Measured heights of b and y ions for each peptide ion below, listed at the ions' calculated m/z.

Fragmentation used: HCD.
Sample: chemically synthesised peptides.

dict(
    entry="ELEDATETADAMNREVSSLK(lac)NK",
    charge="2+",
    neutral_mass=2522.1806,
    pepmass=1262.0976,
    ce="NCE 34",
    data=[(147.113, 23, "y1"), (243.134, 47, "b2"), (261.156, 100, "y2"), (461.272, 99, "y3"), (487.203, 20, "b4"), (558.241, 33, "b5"), (574.356, 24, "y4"), (661.388, 24, "y5"), (724.880, 32, "y12++"), (748.420, 48, "y6"), (847.488, 22, "y7"), (1246.675, 18, "y10"), (1448.753, 52, "y12"), (1563.780, 26, "y13"), (1634.817, 36, "y14"), (1735.864, 26, "y15")]
)

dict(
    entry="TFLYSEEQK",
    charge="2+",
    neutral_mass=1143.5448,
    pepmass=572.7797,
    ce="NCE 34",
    data=[(147.113, 100, "y1"), (249.123, 90, "b2"), (267.132, 21, "y4++"), (275.171, 23, "y2"), (362.207, 10, "b3"), (404.214, 8, "y3"), (533.257, 54, "y4"), (620.289, 59, "y5"), (783.352, 85, "y6"), (896.436, 85, "y7")]
)

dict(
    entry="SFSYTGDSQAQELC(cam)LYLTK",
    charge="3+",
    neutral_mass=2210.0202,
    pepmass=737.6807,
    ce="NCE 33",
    data=[(147.113, 100, "y1"), (235.108, 22, "b2"), (248.160, 19, "y2"), (322.140, 14, "b3"), (361.245, 15, "y3"), (524.308, 16, "y4"), (727.371, 8, "y12++"), (797.423, 15, "y6"), (910.507, 8, "y7"), (1039.549, 12, "y8"), (1238.645, 10, "y10")]
)

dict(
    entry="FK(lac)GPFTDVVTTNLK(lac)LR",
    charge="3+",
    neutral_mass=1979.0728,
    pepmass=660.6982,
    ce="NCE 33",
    data=[(175.119, 18, "y1"), (288.203, 14, "y2"), (301.205, 1, "y4++"), (325.171, 2, "b5++"), (348.192, 15, "b2"), (375.695, 2, "b6++"), (405.213, 8, "b3"), (408.751, 1, "y6++"), (433.208, 3, "b7++"), (482.742, 2, "b8++"), (488.319, 23, "y3"), (502.266, 6, "b4"), (532.277, 2, "b9++"), (582.800, 1, "b10++"), (601.403, 18, "y4"), (649.334, 12, "b5"), (715.446, 38, "y5"), (750.382, 4, "b6"), (816.494, 45, "y6"), (865.409, 56, "b7"), (917.541, 100, "y7"), (964.477, 17, "b8"), (1016.610, 34, "y8"), (1063.546, 2, "b9"), (1115.678, 2, "y9"), (1230.705, 2, "y10")]
)

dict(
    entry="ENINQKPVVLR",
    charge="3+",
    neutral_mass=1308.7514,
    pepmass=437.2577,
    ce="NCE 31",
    data=[(175.119, 22, "y1"), (244.093, 13, "b2"), (288.203, 14, "y2"), (292.200, 23, "y5++"), (356.247, 8, "y6++"), (357.177, 2, "b3"), (387.271, 27, "y3"), (420.277, 5, "y7++"), (462.251, 1, "b8++"), (477.298, 34, "y8++"), (486.340, 15, "y4"), (533.840, 11, "y9++"), (568.327, 1, "b10++"), (583.393, 100, "y5"), (590.862, 5, "y10++"), (599.278, 1, "b5"), (711.488, 11, "y6"), (839.546, 3, "y7"), (953.589, 1, "y8")]
)

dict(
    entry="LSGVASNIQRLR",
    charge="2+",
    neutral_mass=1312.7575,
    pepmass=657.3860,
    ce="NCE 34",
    data=[(175.119, 100, "y1"), (201.123, 7, "b2"), (258.145, 37, "b3"), (288.203, 4, "y2"), (357.213, 46, "b4"), (428.250, 7, "b5"), (515.282, 13, "b6"), (600.844, 3, "y11++"), (629.325, 9, "b7"), (742.409, 11, "b8")]
)

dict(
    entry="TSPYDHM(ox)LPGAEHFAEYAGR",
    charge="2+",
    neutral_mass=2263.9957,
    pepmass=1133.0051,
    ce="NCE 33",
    data=[(175.119, 7, "y1"), (466.241, 10, "y4"), (595.283, 6, "y5"), (652.805, 8, "y12++"), (666.321, 9, "y6"), (701.289, 10, "b6"), (709.347, 4, "y13++"), (848.324, 9, "b7"), (851.394, 12, "y15++"), (950.448, 14, "y8"), (1038.965, 8, "y18++"), (1079.490, 5, "y9"), (1207.549, 12, "y11"), (1304.602, 100, "y12"), (1417.686, 22, "y13"), (1564.721, 5, "y14")]
)

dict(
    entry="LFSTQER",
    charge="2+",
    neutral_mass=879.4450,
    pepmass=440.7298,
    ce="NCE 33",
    data=[(175.119, 26, "y1"), (261.160, 8, "b2"), (304.162, 3, "y2"), (432.220, 4, "y3"), (533.268, 12, "y4"), (620.300, 100, "y5"), (767.368, 36, "y6")]
)